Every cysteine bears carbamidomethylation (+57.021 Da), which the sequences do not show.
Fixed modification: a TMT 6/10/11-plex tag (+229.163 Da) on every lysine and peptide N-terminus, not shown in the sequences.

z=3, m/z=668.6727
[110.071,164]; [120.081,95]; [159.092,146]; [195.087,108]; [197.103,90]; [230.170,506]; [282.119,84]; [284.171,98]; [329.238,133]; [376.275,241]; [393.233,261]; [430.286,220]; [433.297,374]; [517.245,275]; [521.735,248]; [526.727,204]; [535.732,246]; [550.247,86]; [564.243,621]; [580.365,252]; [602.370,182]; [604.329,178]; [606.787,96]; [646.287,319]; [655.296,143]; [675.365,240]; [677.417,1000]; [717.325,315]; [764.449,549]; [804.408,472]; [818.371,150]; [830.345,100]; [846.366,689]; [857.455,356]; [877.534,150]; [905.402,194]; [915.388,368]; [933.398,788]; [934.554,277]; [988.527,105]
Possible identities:
- GDDEAESHGLSPFGK [secure, 99%]
Chemical formula: C81[13C]8H136N20[15N]2O30
Calculated monoisotopic mass: 2003.0002 Da
Precursor mass error: -1.9 ppm
Bond coverage: 12 of 14
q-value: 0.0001
Measured neutral mass: 2002.996 Da
Residues the ladder does not order: G1-D3
Fragment ions:
ion	m/z
imm(H)	110.071
imm(F)	120.081
int HG	195.087
intact tag	230.170
int SHG	282.119
y1	376.275
y2	433.297
b3	517.245
b8-H2O(2+)	526.727
b8(2+)	535.732
b9(2+)	564.243
y3	580.365
b4	646.287
b11-H2O(2+)	655.296
y4	677.417
b5	717.325
y5	764.449
a6	818.371
b6	846.366
y6	877.534
a7	905.402
b7-H2O	915.388
b7	933.398
y7	934.554

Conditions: Organism(s): Mus musculus. The sample: material: jejunal tissue. The protein sample was treated with trypsin for digestion. The instrument in this experiment was Orbitrap Fusion Lumos; ions were fragmented by HCD.